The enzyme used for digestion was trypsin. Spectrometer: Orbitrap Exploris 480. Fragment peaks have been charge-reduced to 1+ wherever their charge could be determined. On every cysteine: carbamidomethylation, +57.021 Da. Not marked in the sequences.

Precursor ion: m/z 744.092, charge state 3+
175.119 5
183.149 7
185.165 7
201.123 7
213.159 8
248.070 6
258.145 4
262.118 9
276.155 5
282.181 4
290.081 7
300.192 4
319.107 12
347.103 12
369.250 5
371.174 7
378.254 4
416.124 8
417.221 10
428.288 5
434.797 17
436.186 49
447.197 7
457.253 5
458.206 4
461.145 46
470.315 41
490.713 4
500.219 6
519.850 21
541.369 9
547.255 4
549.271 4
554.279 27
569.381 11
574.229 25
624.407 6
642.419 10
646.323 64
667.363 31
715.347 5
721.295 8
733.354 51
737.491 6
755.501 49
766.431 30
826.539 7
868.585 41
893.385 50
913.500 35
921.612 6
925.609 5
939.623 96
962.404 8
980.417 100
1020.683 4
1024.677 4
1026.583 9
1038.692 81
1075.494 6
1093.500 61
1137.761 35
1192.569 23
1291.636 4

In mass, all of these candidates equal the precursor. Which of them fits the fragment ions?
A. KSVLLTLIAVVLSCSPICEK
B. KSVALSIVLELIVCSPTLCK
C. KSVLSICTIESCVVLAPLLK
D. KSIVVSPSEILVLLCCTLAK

Answer: A

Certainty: 99%
Peak identities: y8 980.42, b9 939.62, b10 1038.69, y5 646.32, y9 1093.50, y6 733.35, y7 893.39, y3 436.19, b7 755.50, b9++ 470.32, b8 868.59, b11 1137.76, y10 1192.57, b10++ 519.85, b8++ 434.80, b11++ 569.38, b6 642.42, b5 541.37, int(VL) 213.16, y8-H2O 962.40, int(VL-CO) 185.17, int(PIC) 371.17, int(CE) 290.08, y7++ 447.20, int(LS) 201.12, b9-H2O 921.61, int(SC) 248.07, b7-H2O 737.49, y9-H2O 1075.49, b6-H2O 624.41, int(PICE) 500.22, y2 276.16, y6-H2O 715.35, b4 428.29, b7-H2O++ 369.25, y11 1291.64, int(SVL) 300.19, int(SVL-H2O) 282.18, y9++ 547.26, y8++ 490.71, b7++ 378.25, int(CSPI) 458.21, y4 549.27, y2-H2O 258.15, b10-H2O 1020.68